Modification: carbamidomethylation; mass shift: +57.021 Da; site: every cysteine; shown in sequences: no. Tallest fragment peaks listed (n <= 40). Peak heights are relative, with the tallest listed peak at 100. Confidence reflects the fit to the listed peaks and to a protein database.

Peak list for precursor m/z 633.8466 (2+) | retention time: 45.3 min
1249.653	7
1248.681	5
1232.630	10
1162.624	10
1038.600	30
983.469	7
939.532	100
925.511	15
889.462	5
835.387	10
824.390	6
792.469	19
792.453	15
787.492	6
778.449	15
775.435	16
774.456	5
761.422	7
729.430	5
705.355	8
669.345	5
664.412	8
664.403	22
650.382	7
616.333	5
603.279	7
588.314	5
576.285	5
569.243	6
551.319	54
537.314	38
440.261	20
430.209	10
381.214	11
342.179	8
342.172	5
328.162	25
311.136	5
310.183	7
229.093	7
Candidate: NNVFQIGLAYK (0.99)
PTMs: none
Formula: C59H91N15O16
Error: +1.4 ppm
Explained intensity: 51%
Cleavages seen: 6 of 10
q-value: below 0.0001
Observed mass: 1265.679 Da
Ions assigned: 381.214 (y3); 551.319 (y5); 664.403 (y6); 792.469 (y7); 939.532 (y8); 1038.600 (y9); 229.093 (b2); 328.162 (b3); 775.435 (y7-NH3); 311.136 (b3-NH3)

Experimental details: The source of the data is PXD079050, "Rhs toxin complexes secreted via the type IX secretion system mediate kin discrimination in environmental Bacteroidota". Organism of origin: Chryseobacterium nematophagum. The sample: material: culture supernatant (secreted proteins); genotype: wild type; time: overnight culture; extract: TCA precipitation. Digested with trypsin. What were the spectra measured on? timsTOF HT.